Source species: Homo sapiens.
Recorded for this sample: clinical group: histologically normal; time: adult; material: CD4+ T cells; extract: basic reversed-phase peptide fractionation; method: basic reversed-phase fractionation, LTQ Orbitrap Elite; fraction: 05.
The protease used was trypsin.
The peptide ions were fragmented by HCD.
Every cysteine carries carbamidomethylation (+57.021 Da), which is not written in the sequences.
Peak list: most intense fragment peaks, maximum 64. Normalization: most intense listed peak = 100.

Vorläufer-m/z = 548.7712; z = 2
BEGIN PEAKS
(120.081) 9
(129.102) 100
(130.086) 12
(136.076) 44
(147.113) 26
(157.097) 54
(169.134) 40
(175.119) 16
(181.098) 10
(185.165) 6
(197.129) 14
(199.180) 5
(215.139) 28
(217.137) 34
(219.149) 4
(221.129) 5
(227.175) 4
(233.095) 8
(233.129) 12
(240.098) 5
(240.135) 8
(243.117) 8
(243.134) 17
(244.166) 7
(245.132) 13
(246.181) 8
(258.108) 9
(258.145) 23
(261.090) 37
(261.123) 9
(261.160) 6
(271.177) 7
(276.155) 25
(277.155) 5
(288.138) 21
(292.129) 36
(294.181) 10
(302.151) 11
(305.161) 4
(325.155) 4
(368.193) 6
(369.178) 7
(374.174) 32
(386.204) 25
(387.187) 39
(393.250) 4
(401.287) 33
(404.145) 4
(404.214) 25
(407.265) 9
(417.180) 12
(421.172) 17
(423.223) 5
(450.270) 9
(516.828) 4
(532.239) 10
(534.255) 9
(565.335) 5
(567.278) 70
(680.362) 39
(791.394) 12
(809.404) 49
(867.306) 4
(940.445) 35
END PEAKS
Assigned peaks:
129.10: a1
130.09: y1-NH3
136.08: imm. Y
147.11: y1
157.10: b1
215.14: int(EI-CO)
233.10: int(ME-CO)
240.10: int(QE-H2O)
243.13: int(EI)
258.11: int(QE)
258.15: y2-H2O
261.09: int(ME)
276.16: y2
277.16: int(IY)
288.14: b2
292.13: int(YQ)
374.17: int(MEI)
386.20: y3-H2O
387.19: y3-NH3
404.21: y3
417.18: b3
421.17: int(YQE)
534.26: int(EIYQ)
567.28: y4
680.36: y5
791.39: y6-H2O
809.40: y6
940.45: y7
Ranking:
1. [Carbamyl]-LMEIYQEK (very high, 99%)
Modified residues: carbamylation on the N-terminus; Molecular formula: C48H77N11O16S; Bond coverage: 7 of 7; Source protein: Stalled ribosome sensor GCN1 (GCN1, Q92616); Residues: 1201-1208; Measured neutral mass: 1095.528 Da